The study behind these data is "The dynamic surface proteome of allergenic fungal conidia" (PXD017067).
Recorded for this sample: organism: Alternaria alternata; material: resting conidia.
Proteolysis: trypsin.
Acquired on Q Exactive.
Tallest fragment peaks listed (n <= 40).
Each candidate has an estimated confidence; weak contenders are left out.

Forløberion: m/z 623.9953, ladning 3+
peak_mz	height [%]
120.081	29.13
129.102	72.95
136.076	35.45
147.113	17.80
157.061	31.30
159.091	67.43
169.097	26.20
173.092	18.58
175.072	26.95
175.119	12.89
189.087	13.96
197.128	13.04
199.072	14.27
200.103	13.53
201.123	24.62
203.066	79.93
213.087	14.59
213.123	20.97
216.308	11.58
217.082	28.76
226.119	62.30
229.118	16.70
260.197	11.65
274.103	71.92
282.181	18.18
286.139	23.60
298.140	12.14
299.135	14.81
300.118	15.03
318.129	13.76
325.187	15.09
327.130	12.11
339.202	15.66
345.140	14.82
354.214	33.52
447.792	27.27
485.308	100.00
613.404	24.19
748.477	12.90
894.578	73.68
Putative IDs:
1. SDAAQSETWPAIKPQLK (confidence 0.99)
Elemental formula: C83H132N22O27 | Error: +0.5 ppm | Backbone bonds with an ion: 8 of 16 | Protein: Ketol-acid reductoisomerase, mitochondrial (AA0117_g5311, A0A177DJC9) | Neutral mass: 1868.964 Da | Termini: one end was not made by the enzyme
Fragment assignments: 147.11 (y1); 260.20 (y2); 485.31 (y4); 613.40 (y5); 894.58 (y8); 447.79 (y8^2); 203.07 (b2); 274.10 (b3); 345.14 (b4); 129.10 (y1-H2O); 327.13 (b4-H2O); 175.07 (a2); 169.10 (internal PA); 189.09 (internal SE-CO); 199.07 (internal SE-H2O); 200.10 (internal AQ); 217.08 (internal SE); 226.12 (internal PQ); 282.18 (internal PAI); 300.12 (internal SET-H2O); 318.13 (internal SET); 339.20 (internal PQL); 354.21 (internal KPQ); 159.09 (imm(W))